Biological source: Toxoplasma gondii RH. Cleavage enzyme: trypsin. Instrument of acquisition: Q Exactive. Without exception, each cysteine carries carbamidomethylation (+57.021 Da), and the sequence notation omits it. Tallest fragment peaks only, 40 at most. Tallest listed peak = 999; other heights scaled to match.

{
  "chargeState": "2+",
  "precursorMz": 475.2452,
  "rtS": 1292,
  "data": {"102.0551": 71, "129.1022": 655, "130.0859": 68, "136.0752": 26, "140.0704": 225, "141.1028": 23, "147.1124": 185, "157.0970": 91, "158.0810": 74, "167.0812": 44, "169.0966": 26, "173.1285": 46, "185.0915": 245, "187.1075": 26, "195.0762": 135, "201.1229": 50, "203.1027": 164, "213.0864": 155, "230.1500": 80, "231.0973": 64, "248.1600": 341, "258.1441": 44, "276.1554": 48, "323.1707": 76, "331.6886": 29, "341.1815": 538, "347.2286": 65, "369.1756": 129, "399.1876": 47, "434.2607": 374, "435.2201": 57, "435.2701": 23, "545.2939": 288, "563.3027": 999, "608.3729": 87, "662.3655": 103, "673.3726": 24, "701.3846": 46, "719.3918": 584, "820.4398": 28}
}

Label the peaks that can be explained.
147.1124 → y1
248.1600 → y2
347.2286 → y3
434.2607 → y4
563.3027 → y5
662.3655 → y6
331.6886 → y6(2+)
719.3918 → y7
820.4398 → y8
231.0973 → b2
129.1022 → y1-H2O
130.0859 → y1-NH3
230.1500 → y2-H2O
545.2939 → y5-H2O
701.3846 → y7-H2O
213.0864 → b2-H2O
369.1756 → b4-H2O
102.0551 → a1
203.1027 → a2
157.0970 → int. GV
169.0966 → int. SV-H2O
173.1285 → int. VT-CO
187.1075 → int. SV
201.1229 → int. VT
258.1441 → int. TGV

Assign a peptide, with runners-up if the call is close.
  ETGVESVTK	confident

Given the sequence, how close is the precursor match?
Calculated m/z: 475.2455; error: -0.6 ppm.

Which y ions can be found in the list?
y1, y2, y3, y4, y5, y6, y7 and y8.

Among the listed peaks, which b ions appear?
b2.

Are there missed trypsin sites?
The peptide contains none.